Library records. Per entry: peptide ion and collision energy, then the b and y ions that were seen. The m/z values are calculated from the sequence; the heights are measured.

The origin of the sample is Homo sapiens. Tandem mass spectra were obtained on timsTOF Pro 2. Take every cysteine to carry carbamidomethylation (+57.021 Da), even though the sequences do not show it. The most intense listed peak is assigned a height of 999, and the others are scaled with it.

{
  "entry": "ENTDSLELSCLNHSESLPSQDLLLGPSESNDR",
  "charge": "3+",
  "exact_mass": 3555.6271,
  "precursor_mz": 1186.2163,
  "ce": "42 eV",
  "mzs": [404.19,487.73,620.26,660.28,707.30,789.33,804.35,814.40,861.37,865.37,902.41,965.43,974.45,1087.54,1204.59,1235.56,1284.60,1328.12,1377.15,1577.23,1627.79],
  "intensities": [763,701,428,465,899,273,546,794,763,279,348,912,453,527,285,999,341,881,440,341,490],
  "annotation": ["y3","y9++","y5","b6","y6","b7","y7","y15++","y8","b15++","b8","b17++","y9","y10","y22++","b22++","y23++","y24++","b25++","b29++","y15"]
}

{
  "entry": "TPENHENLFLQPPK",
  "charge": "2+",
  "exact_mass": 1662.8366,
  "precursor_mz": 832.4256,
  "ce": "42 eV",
  "mzs": [341.22,579.25,729.43,822.34,842.51,1082.49,1085.60,1195.57,1323.63],
  "intensities": [999,613,643,696,424,136,363,613,394],
  "annotation": ["y3","b5","y6","b7","y7","b9","y9","b10","b11"]
}

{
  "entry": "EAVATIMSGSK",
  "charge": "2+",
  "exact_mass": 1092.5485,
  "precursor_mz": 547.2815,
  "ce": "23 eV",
  "mzs": [300.16,378.20,509.24,622.32,723.37,794.41,893.48],
  "intensities": [999,546,460,373,566,546,926],
  "annotation": ["b3","y4","y5","y6","y7","y8","y9"]
}